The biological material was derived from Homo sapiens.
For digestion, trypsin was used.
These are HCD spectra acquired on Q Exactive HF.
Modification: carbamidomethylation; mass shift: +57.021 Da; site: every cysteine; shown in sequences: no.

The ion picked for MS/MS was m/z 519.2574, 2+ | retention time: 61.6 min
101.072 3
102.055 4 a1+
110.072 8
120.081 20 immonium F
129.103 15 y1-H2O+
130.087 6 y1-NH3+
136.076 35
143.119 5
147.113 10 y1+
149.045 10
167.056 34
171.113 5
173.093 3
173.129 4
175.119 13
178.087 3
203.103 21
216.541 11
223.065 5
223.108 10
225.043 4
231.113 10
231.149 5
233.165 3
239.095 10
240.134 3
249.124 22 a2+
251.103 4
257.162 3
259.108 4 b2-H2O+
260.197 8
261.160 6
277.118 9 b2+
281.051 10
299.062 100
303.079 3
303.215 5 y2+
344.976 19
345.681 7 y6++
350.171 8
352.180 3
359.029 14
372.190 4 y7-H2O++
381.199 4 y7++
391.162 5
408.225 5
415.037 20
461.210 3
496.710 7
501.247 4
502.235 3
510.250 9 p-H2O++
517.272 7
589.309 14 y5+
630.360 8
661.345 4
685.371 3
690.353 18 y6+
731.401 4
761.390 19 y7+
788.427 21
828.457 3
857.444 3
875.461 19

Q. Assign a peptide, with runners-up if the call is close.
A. EFATGNDRK
Assignment confidence: very strong
Runners-up: nothing close

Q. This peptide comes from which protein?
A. 14-3-3 protein epsilon (YWHAE, P62258), residues 134 to 142.